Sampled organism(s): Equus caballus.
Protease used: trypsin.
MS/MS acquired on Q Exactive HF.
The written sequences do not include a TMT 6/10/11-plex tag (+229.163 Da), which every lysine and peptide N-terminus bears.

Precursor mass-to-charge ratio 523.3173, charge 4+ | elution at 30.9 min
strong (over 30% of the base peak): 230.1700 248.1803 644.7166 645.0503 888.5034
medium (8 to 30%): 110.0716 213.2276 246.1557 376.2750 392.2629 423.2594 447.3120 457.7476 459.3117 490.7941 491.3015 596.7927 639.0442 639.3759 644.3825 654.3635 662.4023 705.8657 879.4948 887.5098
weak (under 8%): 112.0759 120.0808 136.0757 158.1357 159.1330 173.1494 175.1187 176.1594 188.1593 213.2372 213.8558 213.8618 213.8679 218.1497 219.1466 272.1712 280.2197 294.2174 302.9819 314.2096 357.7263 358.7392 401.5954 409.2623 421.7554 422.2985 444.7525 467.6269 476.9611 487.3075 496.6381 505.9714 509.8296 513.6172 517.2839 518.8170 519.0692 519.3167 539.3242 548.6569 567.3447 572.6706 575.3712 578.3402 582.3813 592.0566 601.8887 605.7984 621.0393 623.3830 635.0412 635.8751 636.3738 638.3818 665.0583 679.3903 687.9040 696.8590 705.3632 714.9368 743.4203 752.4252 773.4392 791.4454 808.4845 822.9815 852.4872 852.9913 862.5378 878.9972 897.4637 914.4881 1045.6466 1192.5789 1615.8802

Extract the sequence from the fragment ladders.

From precursor m/z 523.3173 and charge 4+, the neutral mass comes to 2089.240 Da.

y ions in order from the C-terminus, measured from water plus a proton (19.018):
y1 376.2750: +357.2572 = K(+229.16)
y2 447.3120: +71.0370 = A
y3 575.3712: +128.0592 = Q
y4 662.4023: +87.0311 = S
y5 791.4454: +129.0431 = E
y6 888.5034: +97.0580 = P
What remains between the final y ion and the whole peptide (MH+)? 1201.74 = a stretch that the mass alone does not identify

What the steps support is (1201.74 Da)PESQAK; they leave the rest open.

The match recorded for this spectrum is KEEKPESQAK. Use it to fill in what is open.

1201.74 = (tmt)-K(tmt)EEK(tmt) (calculated 1201.764)
The peptide's calculated mass is 2089.255 Da.

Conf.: 0.99
Peak assignments:
230.1700: cleaved tag
294.2174: b1++
358.7392: b2++
376.2750: y1
401.5954: b4+++
423.2594: b3++
444.7525: y6++
447.3120: y2
476.9611: b6+++
505.9714: b7+++
518.8170: precursor-H2O++++
519.0692: precursor-NH3++++
519.3167: precursor-NH3++++ iso1
548.6569: b8+++
575.3712: y3
601.8887: b4++
623.3830: y7++
662.4023: y4
679.3903: y8-NH3++
687.9040: y8++
714.9368: b6++
743.4203: y9-H2O++
752.4252: y9++
773.4392: y5-H2O
791.4454: y5
888.5034: y6